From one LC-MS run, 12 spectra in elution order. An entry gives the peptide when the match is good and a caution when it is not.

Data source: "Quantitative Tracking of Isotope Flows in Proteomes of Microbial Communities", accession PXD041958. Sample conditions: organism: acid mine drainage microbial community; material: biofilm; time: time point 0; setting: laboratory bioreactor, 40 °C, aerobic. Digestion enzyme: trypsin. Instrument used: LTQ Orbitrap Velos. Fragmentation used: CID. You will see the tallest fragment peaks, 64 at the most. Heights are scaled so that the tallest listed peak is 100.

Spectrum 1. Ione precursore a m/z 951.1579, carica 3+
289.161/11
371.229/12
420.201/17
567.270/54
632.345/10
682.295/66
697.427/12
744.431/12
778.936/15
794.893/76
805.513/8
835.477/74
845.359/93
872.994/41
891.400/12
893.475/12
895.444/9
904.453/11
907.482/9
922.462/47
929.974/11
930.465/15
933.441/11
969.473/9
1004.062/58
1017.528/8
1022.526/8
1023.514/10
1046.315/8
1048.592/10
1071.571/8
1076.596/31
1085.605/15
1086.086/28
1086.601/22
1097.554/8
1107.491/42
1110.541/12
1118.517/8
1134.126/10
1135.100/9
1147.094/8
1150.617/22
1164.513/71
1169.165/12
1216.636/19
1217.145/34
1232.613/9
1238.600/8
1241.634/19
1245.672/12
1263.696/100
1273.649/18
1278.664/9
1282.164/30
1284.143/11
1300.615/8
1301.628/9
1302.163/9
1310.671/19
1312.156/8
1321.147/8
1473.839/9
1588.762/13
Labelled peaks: 289.161 [y3]; 420.201 [y4]; 567.270 [y5]; 682.295 [y6]; 845.359 [y7]; 1107.491 [y9]; 1164.513 [y10]; 794.893 [y14++]; 371.229 [b4]; 1150.617 [b12]; 1263.696 [b13]; 1473.839 [b15]; 1232.613 [y23-NH3++]; 1310.671 [y25-NH3++]; 922.462 [b10-H2O]; 1245.672 [b13-H2O]
Ranked matches:
#1 TLGVPDQAGTPIIPITLGYVYDFMGGR - highly likely

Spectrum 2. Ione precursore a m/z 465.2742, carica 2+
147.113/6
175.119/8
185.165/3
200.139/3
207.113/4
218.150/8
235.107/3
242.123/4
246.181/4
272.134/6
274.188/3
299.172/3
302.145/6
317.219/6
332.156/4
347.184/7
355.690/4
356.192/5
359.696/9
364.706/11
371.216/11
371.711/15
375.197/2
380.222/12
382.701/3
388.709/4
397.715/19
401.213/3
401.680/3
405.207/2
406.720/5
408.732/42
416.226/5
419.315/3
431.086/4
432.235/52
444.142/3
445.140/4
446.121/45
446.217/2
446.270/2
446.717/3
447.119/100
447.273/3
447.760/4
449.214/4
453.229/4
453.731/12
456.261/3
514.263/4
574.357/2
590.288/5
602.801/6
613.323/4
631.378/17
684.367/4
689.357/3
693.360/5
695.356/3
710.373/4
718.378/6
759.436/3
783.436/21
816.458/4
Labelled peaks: 147.113 [y1]; 246.181 [y2]; 317.219 [y3]; 574.357 [y5]; 631.378 [y6]; 759.436 [y7]; 380.222 [y7++]; 816.458 [y8]; 408.732 [y8++]; 299.172 [b3]; 356.192 [b4]; 684.367 [b7]; 783.436 [b8]; 371.216 [y7-H2O++]; 371.711 [y7-NH3++]
Ranked matches:
#1 LGQGKEAVK - more likely than not
#2 IGQGKEAVK - less likely
I/L variants: identical fragment masses.

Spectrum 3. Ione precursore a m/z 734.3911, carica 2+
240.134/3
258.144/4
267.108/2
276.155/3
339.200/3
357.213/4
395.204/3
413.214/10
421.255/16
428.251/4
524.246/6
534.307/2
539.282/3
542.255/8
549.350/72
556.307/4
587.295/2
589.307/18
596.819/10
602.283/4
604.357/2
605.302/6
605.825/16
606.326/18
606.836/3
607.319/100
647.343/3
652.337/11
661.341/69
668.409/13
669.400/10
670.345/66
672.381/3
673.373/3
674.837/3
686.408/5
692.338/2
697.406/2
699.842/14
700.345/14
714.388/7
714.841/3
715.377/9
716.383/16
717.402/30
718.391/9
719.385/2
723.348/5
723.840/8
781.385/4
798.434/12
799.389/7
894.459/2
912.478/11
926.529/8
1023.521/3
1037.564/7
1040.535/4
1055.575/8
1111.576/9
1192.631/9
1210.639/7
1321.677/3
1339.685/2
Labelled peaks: 276.155 [y2]; 413.214 [y3]; 542.255 [y4]; 670.345 [y5]; 799.389 [y6]; 912.478 [y7]; 1040.535 [y8]; 1111.576 [y9]; 1210.639 [y10]; 605.825 [y10++]; 1339.685 [y11]; 258.144 [b2]; 357.213 [b3]; 428.251 [b4]; 556.307 [b5]; 798.434 [b7]; 926.529 [b8]; 1055.575 [b9]; 1192.631 [b10]; 596.819 [b10++]; 1321.677 [b11]; 661.341 [b11++]; 395.204 [y3-H2O]; 524.246 [y4-H2O]; 652.337 [y5-H2O]; 781.385 [y6-H2O]; 894.459 [y7-H2O]; 240.134 [b2-H2O]; 339.200 [b3-H2O]; 539.282 [b5-NH3]; 1037.564 [b9-H2O]; 267.108 [internal EH]; 606.326 [y10++ M+1]
Ranked matches:
#1 KEVAQLEKEHEK - almost certain

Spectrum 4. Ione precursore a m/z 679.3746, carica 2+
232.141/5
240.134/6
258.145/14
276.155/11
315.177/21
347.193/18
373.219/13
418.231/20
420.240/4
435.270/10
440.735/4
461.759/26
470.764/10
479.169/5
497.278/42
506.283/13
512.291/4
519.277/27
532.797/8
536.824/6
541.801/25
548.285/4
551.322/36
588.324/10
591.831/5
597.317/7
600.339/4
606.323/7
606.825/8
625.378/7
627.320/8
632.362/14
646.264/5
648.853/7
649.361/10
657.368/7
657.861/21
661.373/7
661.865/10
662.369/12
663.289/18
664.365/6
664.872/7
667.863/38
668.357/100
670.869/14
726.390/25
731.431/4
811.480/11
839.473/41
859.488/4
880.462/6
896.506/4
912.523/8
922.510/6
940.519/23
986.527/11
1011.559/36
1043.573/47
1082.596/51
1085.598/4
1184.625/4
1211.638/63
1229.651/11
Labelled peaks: 276.155 [y2]; 347.193 [y3]; 418.231 [y4]; 519.277 [y5]; 632.362 [y6]; 731.431 [y7]; 859.488 [y9]; 1043.573 [y11]; 600.339 [y12++]; 315.177 [b3]; 627.320 [b7]; 726.390 [b8]; 839.473 [b9]; 420.240 [b9++]; 940.519 [b10]; 470.764 [b10++]; 1011.559 [b11]; 506.283 [b11++]; 1082.596 [b12]; 541.801 [b12++]; 1211.638 [b13]; 606.323 [b13++]; 258.145 [y2-H2O]; 591.831 [y12-NH3++]; 922.510 [b10-H2O]; 461.759 [b10-H2O++]; 497.278 [b11-H2O++]; 532.797 [b12-H2O++]; 597.317 [b13-H2O++]; 811.480 [a9]; 912.523 [a10]; 606.825 [b13++ M+1]
Ranked matches:
#1 SARPSGAVLTAAEK - almost certain

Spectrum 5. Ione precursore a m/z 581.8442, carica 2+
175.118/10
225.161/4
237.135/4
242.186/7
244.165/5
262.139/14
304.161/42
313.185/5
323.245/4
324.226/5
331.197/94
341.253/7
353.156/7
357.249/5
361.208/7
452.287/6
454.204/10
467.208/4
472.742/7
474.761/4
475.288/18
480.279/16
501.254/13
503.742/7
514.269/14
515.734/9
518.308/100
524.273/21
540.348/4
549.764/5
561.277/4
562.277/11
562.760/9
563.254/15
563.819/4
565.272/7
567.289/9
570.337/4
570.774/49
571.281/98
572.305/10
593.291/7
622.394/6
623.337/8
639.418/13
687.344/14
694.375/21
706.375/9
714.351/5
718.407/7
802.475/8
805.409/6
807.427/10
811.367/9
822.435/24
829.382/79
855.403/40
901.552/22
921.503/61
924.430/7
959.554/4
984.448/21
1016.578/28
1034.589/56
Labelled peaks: 262.139 [y2]; 361.208 [y3]; 524.273 [y4]; 623.337 [y5]; 694.375 [y6]; 822.435 [y7]; 921.503 [y8]; 1034.589 [y9]; 242.186 [b2]; 341.253 [b3]; 540.348 [b5]; 639.418 [b6]; 802.475 [b7]; 901.552 [b8]; 1016.578 [b9]; 805.409 [y7-NH3]; 225.161 [b2-NH3]; 323.245 [b3-H2O]; 324.226 [b3-NH3]; 452.287 [b4-NH3]; 622.394 [b6-NH3]
Ranked matches:
#1 KLVQAVYVDK - almost certain

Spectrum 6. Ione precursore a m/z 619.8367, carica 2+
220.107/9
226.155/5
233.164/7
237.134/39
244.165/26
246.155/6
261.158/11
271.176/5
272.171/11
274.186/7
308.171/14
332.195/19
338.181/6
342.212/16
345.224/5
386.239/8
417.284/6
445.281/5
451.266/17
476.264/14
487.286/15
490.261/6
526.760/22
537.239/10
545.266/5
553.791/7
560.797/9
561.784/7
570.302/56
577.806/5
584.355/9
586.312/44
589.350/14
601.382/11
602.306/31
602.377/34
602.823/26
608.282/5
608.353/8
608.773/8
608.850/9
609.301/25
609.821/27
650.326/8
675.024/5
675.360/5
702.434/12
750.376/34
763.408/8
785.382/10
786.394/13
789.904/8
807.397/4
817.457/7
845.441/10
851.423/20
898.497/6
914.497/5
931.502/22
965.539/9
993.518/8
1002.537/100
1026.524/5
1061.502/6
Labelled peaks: 246.155 [y2]; 345.224 [y3]; 476.264 [y4]; 589.350 [y5]; 702.434 [y6]; 817.457 [y7]; 931.502 [y8]; 1002.537 [y9]; 570.302 [y10++]; 237.134 [b2]; 308.171 [b3]; 537.239 [b5]; 650.326 [b6]; 763.408 [b7]; 993.518 [b9]; 561.784 [y10-NH3++]
Ranked matches:
#1 VHANDIIMVAR - almost certain

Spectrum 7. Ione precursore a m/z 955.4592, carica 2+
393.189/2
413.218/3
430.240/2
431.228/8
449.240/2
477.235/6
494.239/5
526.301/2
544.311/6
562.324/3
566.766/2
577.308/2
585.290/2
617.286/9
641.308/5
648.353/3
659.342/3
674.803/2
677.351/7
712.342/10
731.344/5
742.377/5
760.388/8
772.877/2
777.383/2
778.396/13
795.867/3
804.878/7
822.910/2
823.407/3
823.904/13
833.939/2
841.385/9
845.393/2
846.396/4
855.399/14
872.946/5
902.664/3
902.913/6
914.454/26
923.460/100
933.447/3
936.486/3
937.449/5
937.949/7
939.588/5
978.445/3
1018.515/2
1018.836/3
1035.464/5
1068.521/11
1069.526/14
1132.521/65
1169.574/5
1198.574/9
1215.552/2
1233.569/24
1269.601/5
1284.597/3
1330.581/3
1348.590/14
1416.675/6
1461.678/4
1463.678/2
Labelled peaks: 393.189 [y3]; 494.239 [y4]; 641.308 [y5]; 712.342 [y6]; 841.385 [y7]; 978.445 [y8]; 1035.464 [y9]; 1132.521 [y10]; 566.766 [y10++]; 1233.569 [y11]; 617.286 [y11++]; 1348.590 [y12]; 674.803 [y12++]; 1461.678 [y13]; 731.344 [y13++]; 804.878 [y14++]; 855.399 [y15++]; 449.240 [b4]; 562.324 [b5]; 677.351 [b6]; 778.396 [b7]; 1069.526 [b10]; 1198.574 [b11]; 1269.601 [b12]; 1416.675 [b13]; 430.240 [y4-CH4SO]; 577.308 [y5-CH4SO]; 1068.521 [y10-CH4SO]; 1169.574 [y11-CH4SO]; 1215.552 [y11-H2O]; 585.290 [y11-CH4SO++]; 1284.597 [y12-CH4SO]; 1330.581 [y12-H2O]; 772.877 [y14-CH4SO++]; 795.867 [y14-H2O++]; 823.407 [y15-CH4SO++]; 846.396 [y15-H2O++]; 431.228 [b4-H2O]; 544.311 [b5-H2O]; 659.342 [b6-H2O]; 760.388 [b7-H2O]; 914.454 [b9-H2O]; 923.460 [parent-CH4SO++]; 477.235 [internal TFLD]
Ranked matches:
#1 SITFLDTPGHEAFTAM(+15.99)R - almost certain

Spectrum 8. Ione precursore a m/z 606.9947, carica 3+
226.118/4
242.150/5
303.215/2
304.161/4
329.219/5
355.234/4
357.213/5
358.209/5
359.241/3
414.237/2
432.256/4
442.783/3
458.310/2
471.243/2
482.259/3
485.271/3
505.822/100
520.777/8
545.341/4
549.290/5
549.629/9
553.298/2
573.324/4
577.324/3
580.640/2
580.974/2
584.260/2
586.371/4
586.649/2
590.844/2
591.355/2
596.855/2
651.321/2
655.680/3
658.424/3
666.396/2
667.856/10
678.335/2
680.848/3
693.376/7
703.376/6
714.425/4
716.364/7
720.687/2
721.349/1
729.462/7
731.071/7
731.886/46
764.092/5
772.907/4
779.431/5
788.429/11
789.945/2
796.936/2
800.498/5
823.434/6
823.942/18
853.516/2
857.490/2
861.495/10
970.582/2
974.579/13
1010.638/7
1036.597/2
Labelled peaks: 779.431 [y6]; 667.856 [y11++]; 703.376 [y12++]; 731.886 [y13++]; 788.429 [y14++]; 823.942 [y15++]; 357.213 [b4]; 414.237 [b5]; 485.271 [b6]; 471.243 [b10++]; 520.777 [b11++]; 577.324 [b12++]; 226.118 [b3-H2O]; 329.219 [a4]; 242.150 [internal AIG]
Ranked matches:
#1 ATAIGAGRDQVLNYLEK - almost certain

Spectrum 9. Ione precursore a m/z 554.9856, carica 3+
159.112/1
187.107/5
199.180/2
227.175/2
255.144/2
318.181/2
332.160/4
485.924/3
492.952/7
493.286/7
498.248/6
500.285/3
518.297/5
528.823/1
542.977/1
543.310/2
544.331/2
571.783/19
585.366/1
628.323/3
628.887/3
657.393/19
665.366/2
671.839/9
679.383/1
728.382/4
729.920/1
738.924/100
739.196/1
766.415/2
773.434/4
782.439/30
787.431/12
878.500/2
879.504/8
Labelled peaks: 528.823 [y9++]; 585.366 [y10++]; 628.887 [y11++]; 657.393 [y12++]; 738.924 [y13++]; 492.952 [y13+++]; 782.439 [y14++]; 187.107 [b2]; 729.920 [y13-H2O++]; 773.434 [y14-H2O++]; 332.160 [b3-H2O]; 159.112 [a2]; 493.286 [y13+++ M+1]
Ranked matches:
#1 VSYGSLVNIENLVKK - highly likely

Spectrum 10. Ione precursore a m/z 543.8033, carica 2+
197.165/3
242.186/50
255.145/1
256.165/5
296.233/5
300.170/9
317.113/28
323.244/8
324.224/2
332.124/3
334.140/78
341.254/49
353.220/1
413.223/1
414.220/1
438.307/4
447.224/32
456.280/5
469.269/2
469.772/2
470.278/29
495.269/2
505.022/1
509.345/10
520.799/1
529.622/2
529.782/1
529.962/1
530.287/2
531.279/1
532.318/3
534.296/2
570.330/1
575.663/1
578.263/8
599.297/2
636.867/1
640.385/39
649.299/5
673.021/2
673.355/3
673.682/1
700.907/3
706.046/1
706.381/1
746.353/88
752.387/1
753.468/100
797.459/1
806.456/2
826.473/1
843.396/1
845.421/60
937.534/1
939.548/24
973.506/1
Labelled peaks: 334.140 [y2]; 447.224 [y3]; 578.263 [y4]; 649.299 [y5]; 746.353 [y6]; 845.421 [y7]; 242.186 [b2]; 341.254 [b3]; 438.307 [b4]; 509.345 [b5]; 640.385 [b6]; 753.468 [b7]; 939.548 [b8]; 470.278 [b8++]; 323.244 [b3-H2O]; 324.224 [b3-NH3]; 300.170 [internal IW]; 413.223 [internal PAMI]; 599.297 [internal PAMIW]
Ranked matches:
#1 LKVPAMIWE - almost certain

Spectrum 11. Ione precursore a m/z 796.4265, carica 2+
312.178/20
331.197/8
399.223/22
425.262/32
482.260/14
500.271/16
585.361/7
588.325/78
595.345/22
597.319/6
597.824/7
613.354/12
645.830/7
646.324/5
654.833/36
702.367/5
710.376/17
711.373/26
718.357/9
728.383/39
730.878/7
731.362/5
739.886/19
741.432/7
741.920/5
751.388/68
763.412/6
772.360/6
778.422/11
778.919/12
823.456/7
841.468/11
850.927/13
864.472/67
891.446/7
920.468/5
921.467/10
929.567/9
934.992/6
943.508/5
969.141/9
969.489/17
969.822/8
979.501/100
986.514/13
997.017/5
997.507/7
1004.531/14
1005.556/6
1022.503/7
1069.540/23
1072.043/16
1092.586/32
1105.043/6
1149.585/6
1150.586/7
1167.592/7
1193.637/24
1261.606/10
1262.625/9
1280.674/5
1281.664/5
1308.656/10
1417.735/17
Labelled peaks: 312.178 [y2]; 425.262 [y3]; 588.325 [y4]; 751.388 [y5]; 864.472 [y6]; 979.501 [y7]; 1092.586 [y8]; 1193.637 [y9]; 597.319 [y9++]; 1308.656 [y10]; 654.833 [y10++]; 711.373 [y11++]; 739.886 [y12++]; 399.223 [b4]; 500.271 [b5]; 613.354 [b6]; 728.383 [b7]; 841.468 [b8]; 1004.531 [b9]; 1167.592 [b10]; 1280.674 [b11]; 1417.735 [b12]; 645.830 [y10-H2O++]; 646.324 [y10-NH3++]; 702.367 [y11-H2O++]; 730.878 [y12-H2O++]; 482.260 [b5-H2O]; 595.345 [b6-H2O]; 710.376 [b7-H2O]; 823.456 [b8-H2O]; 986.514 [b9-H2O]; 1149.585 [b10-H2O]; 585.361 [a6]; 597.824 [y9++ M+1]; 1150.586 [b10-H2O M+1]
Ranked matches:
#1 LGIDTIDLYYLHR - almost certain

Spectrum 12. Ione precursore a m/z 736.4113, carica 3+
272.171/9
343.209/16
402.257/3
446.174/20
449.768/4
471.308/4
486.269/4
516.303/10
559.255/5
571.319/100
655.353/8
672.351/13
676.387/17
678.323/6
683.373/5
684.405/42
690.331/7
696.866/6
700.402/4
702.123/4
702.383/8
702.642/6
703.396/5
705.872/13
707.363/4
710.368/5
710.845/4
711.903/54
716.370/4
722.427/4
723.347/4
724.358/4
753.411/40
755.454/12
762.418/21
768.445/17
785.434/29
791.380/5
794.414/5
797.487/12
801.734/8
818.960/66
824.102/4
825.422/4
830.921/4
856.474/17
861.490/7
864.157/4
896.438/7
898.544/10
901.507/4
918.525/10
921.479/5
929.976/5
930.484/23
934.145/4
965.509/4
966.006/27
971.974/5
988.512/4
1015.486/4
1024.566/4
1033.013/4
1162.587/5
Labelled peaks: 571.319 [y5]; 684.405 [y6]; 797.487 [y7]; 898.544 [y8]; 449.768 [y8++]; 676.387 [y12++]; 711.903 [y13++]; 768.445 [y14++]; 861.490 [y15++]; 486.269 [b5]; 672.351 [b6]; 785.434 [b7]; 856.474 [b8]; 703.396 [y13-NH3++]
Ranked matches:
#1 GAFPLWLAPEQVTILPIADR - highly likely